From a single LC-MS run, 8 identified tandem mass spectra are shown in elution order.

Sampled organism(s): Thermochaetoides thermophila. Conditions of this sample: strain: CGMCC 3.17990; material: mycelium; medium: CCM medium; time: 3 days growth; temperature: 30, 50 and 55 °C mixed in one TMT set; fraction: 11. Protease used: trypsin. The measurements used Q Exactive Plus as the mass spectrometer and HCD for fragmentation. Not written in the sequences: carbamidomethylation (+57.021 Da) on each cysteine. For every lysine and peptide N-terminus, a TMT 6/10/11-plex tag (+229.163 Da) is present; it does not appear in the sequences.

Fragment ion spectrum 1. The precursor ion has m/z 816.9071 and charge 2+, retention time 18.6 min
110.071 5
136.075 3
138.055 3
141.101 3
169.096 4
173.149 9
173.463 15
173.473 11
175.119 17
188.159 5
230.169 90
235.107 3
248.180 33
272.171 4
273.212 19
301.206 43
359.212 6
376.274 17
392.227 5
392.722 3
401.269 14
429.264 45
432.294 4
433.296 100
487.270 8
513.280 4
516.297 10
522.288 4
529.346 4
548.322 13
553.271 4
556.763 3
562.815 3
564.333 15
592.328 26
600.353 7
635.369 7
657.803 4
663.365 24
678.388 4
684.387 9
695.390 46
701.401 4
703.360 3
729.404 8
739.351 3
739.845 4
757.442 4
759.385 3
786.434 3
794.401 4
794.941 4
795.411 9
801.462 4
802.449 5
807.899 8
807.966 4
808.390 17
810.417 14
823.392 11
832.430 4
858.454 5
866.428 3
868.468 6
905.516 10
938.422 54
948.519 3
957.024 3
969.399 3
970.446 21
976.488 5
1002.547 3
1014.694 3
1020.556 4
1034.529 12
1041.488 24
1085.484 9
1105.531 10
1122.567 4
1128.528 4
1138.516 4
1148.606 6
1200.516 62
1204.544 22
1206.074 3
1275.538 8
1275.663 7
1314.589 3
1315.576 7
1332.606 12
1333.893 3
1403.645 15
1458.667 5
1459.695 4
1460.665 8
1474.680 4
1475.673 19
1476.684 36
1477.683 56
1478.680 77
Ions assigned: 376.27 -> y1+ +K | 433.30 -> y2+ +G | 548.32 -> y3+ +N[Deamidated] | 695.39 -> y4+ +F | 810.42 -> y5+ +D | 970.45 -> y6+ +C | 1041.49 -> y7+ +A | 1204.54 -> y8+ +Y | 1332.61 -> y9+ +Q | 301.21 -> b1+ +A | 429.26 -> b2+ +Q | 592.33 -> b3+ +Y | 663.37 -> b4+ +A | 823.39 -> b5+ +C | 938.42 -> b6+ +D | 1085.48 -> b7+ +F | 1200.52 -> b8+ +N[Deamidated] | 1314.59 -> y9-H2O+ | 1315.58 -> y9-NH3+ | 657.80 -> y9-H2O++ | 273.21 -> a1+ | 401.27 -> a2+ | 564.33 -> a3+ | 635.37 -> a4+ | 807.90 -> p-H2O++ | 808.39 -> p-NH3++ | 235.11 -> internal YA | 136.08 -> immonium Y | 230.17 -> whole tag
Candidate: AQYACDFN[Deamidated]GK
Probability correct: 0.99
Calculated mass: 1631.8019 Da
Explained intensity: 55%
Order not fixed by the main ion series: none

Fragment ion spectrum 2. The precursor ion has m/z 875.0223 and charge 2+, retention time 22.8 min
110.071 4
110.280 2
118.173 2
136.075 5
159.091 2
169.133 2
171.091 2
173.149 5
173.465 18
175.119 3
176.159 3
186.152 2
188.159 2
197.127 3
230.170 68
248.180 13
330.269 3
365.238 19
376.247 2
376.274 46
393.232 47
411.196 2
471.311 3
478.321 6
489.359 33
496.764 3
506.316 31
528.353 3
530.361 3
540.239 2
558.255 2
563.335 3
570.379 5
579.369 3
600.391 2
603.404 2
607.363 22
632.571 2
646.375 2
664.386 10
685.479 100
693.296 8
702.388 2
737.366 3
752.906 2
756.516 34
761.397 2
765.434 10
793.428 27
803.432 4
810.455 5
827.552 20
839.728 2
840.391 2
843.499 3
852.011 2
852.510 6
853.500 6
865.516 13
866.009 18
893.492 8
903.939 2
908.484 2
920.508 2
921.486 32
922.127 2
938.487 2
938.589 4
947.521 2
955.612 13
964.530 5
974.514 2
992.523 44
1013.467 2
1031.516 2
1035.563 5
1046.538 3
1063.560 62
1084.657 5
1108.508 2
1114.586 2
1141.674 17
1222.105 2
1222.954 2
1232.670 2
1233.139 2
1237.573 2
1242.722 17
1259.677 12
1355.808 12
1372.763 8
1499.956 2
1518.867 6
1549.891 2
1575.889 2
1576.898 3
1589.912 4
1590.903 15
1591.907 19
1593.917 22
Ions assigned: 376.27 -> y1+ +K | 489.36 -> y2+ +L | 685.48 -> y4+ +PV | 756.52 -> y5+ +A | 827.55 -> y6+ +A | 955.61 -> y7+ +Q | 1084.66 -> y8+ +E | 1141.67 -> y9+ +G | 1242.72 -> y10+ +T | 1355.81 -> y11+ +L | 393.23 -> b1+ +Y | 506.32 -> b2+ +L | 607.36 -> b3+ +T | 664.39 -> b4+ +G | 793.43 -> b5+ +E | 921.49 -> b6+ +Q | 992.52 -> b7+ +A | 1063.56 -> b8+ +A | 1259.68 -> b10+ +PV | 1372.76 -> b11+ +L | 938.59 -> y7-NH3+ | 646.38 -> b4-H2O+ | 974.51 -> b7-H2O+ | 1046.54 -> b8-NH3+ | 365.24 -> a1+ | 478.32 -> a2+ | 579.37 -> a3+ | 765.43 -> a5+ | 893.49 -> a6+ | 964.53 -> a7+ | 1035.56 -> a8+ | 865.52 -> p-H2O++ | 866.01 -> p-NH3++ | 169.13 -> internal PV-CO | 197.13 -> internal PV | 136.08 -> immonium Y | 230.17 -> whole tag
Candidate: YLTGEQAAPVLK isolated at M+1
Probability correct: 0.99
Calculated mass: 1747.0286 Da
Explained intensity: 76%
Order not fixed by the main ion series: P9-V10

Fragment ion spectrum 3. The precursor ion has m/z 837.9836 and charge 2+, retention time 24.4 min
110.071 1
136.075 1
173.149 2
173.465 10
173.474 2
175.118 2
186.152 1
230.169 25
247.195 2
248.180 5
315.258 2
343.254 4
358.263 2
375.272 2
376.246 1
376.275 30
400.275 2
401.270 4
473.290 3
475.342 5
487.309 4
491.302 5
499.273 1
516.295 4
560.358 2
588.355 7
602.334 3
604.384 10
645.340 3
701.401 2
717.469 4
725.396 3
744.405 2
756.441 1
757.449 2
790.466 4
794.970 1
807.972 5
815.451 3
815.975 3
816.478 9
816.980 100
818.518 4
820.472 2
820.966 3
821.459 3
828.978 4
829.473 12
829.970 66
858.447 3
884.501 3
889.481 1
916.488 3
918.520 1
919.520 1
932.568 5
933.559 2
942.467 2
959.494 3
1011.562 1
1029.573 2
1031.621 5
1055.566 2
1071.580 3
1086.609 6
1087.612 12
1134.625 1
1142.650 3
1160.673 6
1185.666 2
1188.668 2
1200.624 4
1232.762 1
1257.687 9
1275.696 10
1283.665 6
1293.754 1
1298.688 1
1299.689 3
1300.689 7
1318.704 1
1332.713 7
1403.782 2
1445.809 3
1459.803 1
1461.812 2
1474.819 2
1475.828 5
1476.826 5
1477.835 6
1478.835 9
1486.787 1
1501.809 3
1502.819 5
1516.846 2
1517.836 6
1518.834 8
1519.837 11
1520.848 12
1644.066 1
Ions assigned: 376.28 -> y1+ +K | 475.34 -> y2+ +V | 604.38 -> y3+ +E | 790.47 -> y4+ +W | 918.52 -> y5+ +Q | 1086.61 -> y7+ +PA | 343.25 -> b1+ +L | 400.28 -> b2+ +G | 487.31 -> b3+ +S | 588.36 -> b4+ +T | 756.44 -> b6+ +PA | 884.50 -> b7+ +Q | 1298.69 -> b10+ +WEV | 358.26 -> y1-H2O+ | 315.26 -> a1+ | 560.36 -> a4+ | 828.98 -> p-NH3++ | 230.17 -> whole tag | 757.45 -> b6+ iso1 | 829.47 -> p-NH3++ iso1 | 919.52 -> y5+ iso1 | 1087.61 -> y7+ iso1 | 1299.69 -> b10+ iso1
Candidate: LGSTPAQWEVK isolated at M+1
Probability correct: 0.99
Calculated mass: 1672.9554 Da
Explained intensity: 25%
Order not fixed by the main ion series: P5-A6

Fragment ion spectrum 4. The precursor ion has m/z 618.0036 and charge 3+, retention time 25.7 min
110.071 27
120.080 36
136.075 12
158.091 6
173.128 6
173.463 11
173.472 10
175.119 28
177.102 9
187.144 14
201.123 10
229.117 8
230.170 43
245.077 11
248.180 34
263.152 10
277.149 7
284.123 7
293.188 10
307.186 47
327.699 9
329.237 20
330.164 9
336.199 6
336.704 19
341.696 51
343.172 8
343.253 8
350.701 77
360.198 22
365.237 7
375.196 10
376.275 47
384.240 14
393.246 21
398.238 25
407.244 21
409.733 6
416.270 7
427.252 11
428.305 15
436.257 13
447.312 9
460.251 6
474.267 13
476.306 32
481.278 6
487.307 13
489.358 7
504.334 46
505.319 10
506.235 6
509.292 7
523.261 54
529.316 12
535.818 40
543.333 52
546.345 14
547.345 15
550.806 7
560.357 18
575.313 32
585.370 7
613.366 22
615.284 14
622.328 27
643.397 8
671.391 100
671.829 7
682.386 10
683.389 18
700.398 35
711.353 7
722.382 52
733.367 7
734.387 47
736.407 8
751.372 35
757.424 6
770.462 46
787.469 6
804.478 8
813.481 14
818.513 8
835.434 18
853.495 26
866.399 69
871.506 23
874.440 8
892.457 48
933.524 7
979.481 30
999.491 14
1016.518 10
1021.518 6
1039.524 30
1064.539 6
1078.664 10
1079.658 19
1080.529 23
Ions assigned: 175.12 -> y1+ +R | 360.20 -> y4+ +GGA | 523.26 -> y5+ +Y | 622.33 -> y6+ +V | 751.37 -> y7+ +Q[Deamidated] | 866.40 -> y8+ +D | 979.48 -> y9+ +L | 1080.53 -> y10+ +T | 329.24 -> b1+ +V | 428.31 -> b2+ +V | 543.33 -> b3+ +D | 671.39 -> b4+ +Q | 770.46 -> b5+ +V | 871.51 -> b6+ +T | 158.09 -> y1-NH3+ | 343.17 -> y4-NH3+ | 506.24 -> y5-NH3+ | 853.50 -> b6-H2O+ | 643.40 -> a4+ | 330.16 -> internal TLD | 136.08 -> immonium Y | 230.17 -> whole tag
Candidate: VVDQVTLDQ[Deamidated]VYGGAR isolated at M+2
Probability correct: 0.90
Calculated mass: 1848.9784 Da
Explained intensity: 33%
Order not fixed by the main ion series: G12-A14

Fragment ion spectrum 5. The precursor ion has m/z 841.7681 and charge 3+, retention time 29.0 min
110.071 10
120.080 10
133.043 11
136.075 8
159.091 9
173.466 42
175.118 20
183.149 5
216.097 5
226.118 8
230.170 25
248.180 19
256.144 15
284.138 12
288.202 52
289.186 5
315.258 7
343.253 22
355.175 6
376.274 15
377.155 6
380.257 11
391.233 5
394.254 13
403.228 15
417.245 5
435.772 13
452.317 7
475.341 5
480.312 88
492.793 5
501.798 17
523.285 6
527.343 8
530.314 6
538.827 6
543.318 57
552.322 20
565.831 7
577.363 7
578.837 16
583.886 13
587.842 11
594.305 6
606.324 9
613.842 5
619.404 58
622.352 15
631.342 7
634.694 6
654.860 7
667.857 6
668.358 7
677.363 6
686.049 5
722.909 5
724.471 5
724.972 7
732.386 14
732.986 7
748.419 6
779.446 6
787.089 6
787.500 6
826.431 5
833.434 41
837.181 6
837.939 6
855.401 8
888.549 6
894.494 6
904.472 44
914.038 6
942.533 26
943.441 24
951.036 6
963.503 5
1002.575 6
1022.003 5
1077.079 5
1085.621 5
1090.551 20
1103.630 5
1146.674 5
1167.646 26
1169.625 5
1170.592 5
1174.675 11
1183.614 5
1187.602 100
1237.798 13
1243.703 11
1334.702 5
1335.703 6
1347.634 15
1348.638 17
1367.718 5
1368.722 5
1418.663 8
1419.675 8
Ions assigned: 175.12 -> y1+ +R | 288.20 -> y2+ +L | 403.23 -> y3+ +D | 631.34 -> y5+ +LD | 732.39 -> y6+ +T | 833.43 -> y7+ +T | 904.47 -> y8+ +A | 1090.55 -> y9+ +W | 1187.60 -> y10+ +P | 594.31 -> y10++ | 1347.63 -> y11+ +C | 1418.66 -> y12+ +A | 343.25 -> b1+ +I | 480.31 -> b2+ +H | 577.36 -> b3+ +P | 289.19 -> b3++ | 787.50 -> b5+ +PL | 394.25 -> b5++ | 888.55 -> b6+ +T | 501.80 -> b7++ +N | 1103.63 -> b8+ +T | 552.32 -> b8++ | 1174.68 -> b9+ +A | 587.84 -> b9++ | 1334.70 -> b10+ +C | 667.86 -> b10++ | 435.77 -> b6-H2O++ | 492.79 -> b7-H2O++ | 1085.62 -> b8-H2O+ | 543.32 -> b8-H2O++ | 578.84 -> b9-H2O++ | 315.26 -> a1+ | 452.32 -> a2+ | 1146.67 -> a9+ | 216.10 -> internal TN | 256.14 -> internal PW-CO | 284.14 -> internal PW | 355.18 -> internal PWA | 523.29 -> internal PPLTN | 110.07 -> immonium H | 133.04 -> immonium C(cam) | 159.09 -> immonium W | 230.17 -> whole tag | 668.36 -> b10++ iso1 | 1335.70 -> b10+ iso1 | 1348.64 -> y11+ iso1 | 1419.68 -> y12+ iso1
Candidate: IHPPLTNTACPWATTLDDLR isolated at M+2
Probability correct: 0.90
Calculated mass: 2520.2998 Da
Explained intensity: 61%
Order not fixed by the main ion series: P4-L5, L16-D17

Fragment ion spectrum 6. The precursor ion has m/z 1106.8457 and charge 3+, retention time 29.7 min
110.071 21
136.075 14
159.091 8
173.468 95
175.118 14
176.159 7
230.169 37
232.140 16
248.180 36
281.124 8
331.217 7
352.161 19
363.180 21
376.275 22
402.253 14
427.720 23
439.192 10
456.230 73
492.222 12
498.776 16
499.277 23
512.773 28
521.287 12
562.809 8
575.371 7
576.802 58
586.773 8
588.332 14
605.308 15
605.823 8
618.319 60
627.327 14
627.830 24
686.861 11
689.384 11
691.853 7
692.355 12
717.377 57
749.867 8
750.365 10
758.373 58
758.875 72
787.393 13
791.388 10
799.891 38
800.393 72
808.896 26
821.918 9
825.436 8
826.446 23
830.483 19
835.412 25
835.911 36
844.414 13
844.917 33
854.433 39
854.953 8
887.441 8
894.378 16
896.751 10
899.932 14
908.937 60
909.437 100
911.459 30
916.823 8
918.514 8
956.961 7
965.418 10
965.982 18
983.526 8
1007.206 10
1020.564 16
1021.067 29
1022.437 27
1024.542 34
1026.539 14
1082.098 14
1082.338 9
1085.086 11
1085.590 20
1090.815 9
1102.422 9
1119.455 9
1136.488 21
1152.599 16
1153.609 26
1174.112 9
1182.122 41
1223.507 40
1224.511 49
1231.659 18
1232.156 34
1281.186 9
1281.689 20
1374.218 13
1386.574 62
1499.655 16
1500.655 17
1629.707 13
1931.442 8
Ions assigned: 175.12 -> y1+ +R | 232.14 -> y2+ +G | 363.18 -> y3+ +M | 492.22 -> y4+ +E | 605.31 -> y5+ +I | 894.38 -> y7+ +CE | 965.42 -> y8+ +A | 1022.44 -> y9+ +G | 1136.49 -> y10+ +N | 1223.51 -> y11+ +S | 1386.57 -> y12+ +Y | 1499.66 -> y13+ +I | 331.22 -> b1+ +T | 402.25 -> b2+ +A | 588.33 -> b3+ +W | 717.38 -> b4+ +E | 854.43 -> b5+ +H | 427.72 -> b5++ | 911.46 -> b6+ +G | 456.23 -> b6++ | 1024.54 -> b7+ +I | 512.77 -> b7++ | 1152.60 -> b8+ +Q | 576.80 -> b8++ | 627.33 -> b9++ +T | 758.37 -> b11++ +FD | 808.90 -> b12++ +T | 844.41 -> b13++ +A | 908.94 -> b14++ +E | 1119.46 -> y10-NH3+ | 618.32 -> b9-H2O++ | 691.85 -> b10-H2O++ | 749.87 -> b11-NH3++ | 799.89 -> b12-H2O++ | 835.41 -> b13-H2O++ | 899.93 -> b14-H2O++ | 956.96 -> b15-NH3++ | 689.38 -> a4+ | 110.07 -> immonium H | 136.08 -> immonium Y | 159.09 -> immonium W | 230.17 -> whole tag | 627.83 -> b9++ iso1 | 692.36 -> b10-H2O++ iso1 | 750.37 -> b11-NH3++ iso1 | 758.88 -> b11++ iso1 | 800.39 -> b12-H2O++ iso1 | 835.91 -> b13-H2O++ iso1 | 844.92 -> b13++ iso1 | 909.44 -> b14++ iso1 | 1153.61 -> b8+ iso1 | 1224.51 -> y11+ iso1 | 1500.66 -> y13+ iso1
Candidate: TAWEHGIQTFDTAEIYSNGACEIEMGR isolated at M+3
Probability correct: 0.99
Calculated mass: 3314.5175 Da
Explained intensity: 67%
Order not fixed by the main ion series: F10-D11, C21-E22

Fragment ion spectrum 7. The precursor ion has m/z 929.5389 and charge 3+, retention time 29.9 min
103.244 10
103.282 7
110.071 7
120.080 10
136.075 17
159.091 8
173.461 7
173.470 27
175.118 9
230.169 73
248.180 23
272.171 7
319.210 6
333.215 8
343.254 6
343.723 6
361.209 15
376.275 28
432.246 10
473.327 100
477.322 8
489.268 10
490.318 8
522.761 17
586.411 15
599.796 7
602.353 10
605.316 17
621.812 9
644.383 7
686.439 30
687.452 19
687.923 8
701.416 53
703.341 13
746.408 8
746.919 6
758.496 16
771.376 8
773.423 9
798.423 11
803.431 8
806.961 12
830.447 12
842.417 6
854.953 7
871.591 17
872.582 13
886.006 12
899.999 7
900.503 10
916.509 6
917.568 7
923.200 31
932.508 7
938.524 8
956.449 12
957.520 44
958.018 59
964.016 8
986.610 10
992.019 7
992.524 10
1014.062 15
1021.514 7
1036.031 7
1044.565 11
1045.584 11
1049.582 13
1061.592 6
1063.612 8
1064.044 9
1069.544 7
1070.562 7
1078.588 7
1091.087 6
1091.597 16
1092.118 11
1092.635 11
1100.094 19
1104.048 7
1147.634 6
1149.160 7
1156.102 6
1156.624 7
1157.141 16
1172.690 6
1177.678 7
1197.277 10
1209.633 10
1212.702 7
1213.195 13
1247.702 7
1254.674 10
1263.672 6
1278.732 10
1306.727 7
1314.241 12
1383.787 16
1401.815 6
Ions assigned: 376.28 -> y1+ +K | 473.33 -> y2+ +P | 586.41 -> y3+ +L | 687.45 -> y4+ +T | 758.50 -> y5+ +A | 871.59 -> y6+ +L | 986.61 -> y7+ +D | 1172.69 -> y8+ +W | 1383.79 -> y10+ +PN | 1063.61 -> y15++ | 1092.12 -> y16++ +G | 1212.70 -> y19++ +AGL | 361.21 -> b1+ +M | 432.25 -> b2+ +A | 489.27 -> b3+ +G | 602.35 -> b4+ +L | 746.41 -> b6+ +GS | 803.43 -> b7+ +G | 916.51 -> b8+ +L | 1044.57 -> b9+ +Q | 1401.82 -> b10+ +K | 701.42 -> b10++ | 806.96 -> b12++ +PN | 900.00 -> b13++ +W | 957.52 -> b14++ +D | 1014.06 -> b15++ +L | 1049.58 -> b16++ +A | 1100.09 -> b17++ +T | 1156.62 -> b18++ +L | 1091.09 -> b17-H2O++ | 1091.60 -> b17-NH3++ | 1147.63 -> b18-H2O++ | 333.22 -> a1+ | 923.20 -> p-NH3+++ | 159.09 -> immonium W | 230.17 -> whole tag | 900.50 -> b13++ iso1 | 958.02 -> b14++ iso1 | 1213.20 -> y19++ iso1
Candidate: MAGLGSGLQKPNWDLATLPK isolated at M+2
Probability correct: 0.99
Calculated mass: 2783.5976 Da
Explained intensity: 55%
Order not fixed by the main ion series: P11-N12

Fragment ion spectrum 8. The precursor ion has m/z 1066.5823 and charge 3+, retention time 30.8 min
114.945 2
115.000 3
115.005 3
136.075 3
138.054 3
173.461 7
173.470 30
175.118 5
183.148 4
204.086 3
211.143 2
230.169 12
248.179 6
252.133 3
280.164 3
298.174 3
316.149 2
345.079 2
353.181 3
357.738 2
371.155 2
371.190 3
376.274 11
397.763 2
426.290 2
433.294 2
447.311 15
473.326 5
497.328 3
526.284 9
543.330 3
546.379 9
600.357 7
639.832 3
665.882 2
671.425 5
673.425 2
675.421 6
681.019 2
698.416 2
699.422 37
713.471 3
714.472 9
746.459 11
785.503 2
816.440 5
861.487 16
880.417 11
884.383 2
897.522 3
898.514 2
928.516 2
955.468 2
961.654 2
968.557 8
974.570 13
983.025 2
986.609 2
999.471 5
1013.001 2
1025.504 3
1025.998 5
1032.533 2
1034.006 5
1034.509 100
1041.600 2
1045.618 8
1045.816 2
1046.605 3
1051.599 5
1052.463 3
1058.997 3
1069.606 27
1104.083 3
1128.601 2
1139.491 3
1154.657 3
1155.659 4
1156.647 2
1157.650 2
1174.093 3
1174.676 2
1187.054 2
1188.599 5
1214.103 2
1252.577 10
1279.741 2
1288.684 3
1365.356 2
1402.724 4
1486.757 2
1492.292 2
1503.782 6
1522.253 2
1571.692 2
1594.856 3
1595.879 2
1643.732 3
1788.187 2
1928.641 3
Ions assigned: 376.27 -> y1+ +K | 447.31 -> y2+ +A | 546.38 -> y3+ +V | 675.42 -> y4+ +E | 746.46 -> y5+ +A | 861.49 -> y6+ +D | 974.57 -> y7+ +L | 1288.68 -> y10+ +DQA | 1402.72 -> y11+ +N | 1503.78 -> y12+ +T | 543.33 -> b3+ +LAE | 600.36 -> b4+ +G | 699.42 -> b5+ +V | 897.52 -> b7+ +PT | 968.56 -> b8+ +A | 1069.61 -> b9+ +T | 1279.74 -> b11+ +PI | 1155.66 -> y9-H2O+ | 1156.65 -> y9-NH3+ | 1486.76 -> y12-NH3+ | 1051.60 -> b9-H2O+ | 671.43 -> a5+ | 280.16 -> internal VPT-H2O | 298.17 -> internal VPT | 316.15 -> internal SLD | 371.19 -> internal PTAT | 526.28 -> internal PISLD | 230.17 -> whole tag | 1157.65 -> y9-NH3+ iso1
Candidate: LAEGVPTATPISLDVTNDQALDAEVAK isolated at M+1
Probability correct: 0.99
Calculated mass: 3195.7280 Da
Explained intensity: 40%
Order not fixed by the main ion series: L1-E3, P6-T7, P10-I11, S12-V15, D18-A20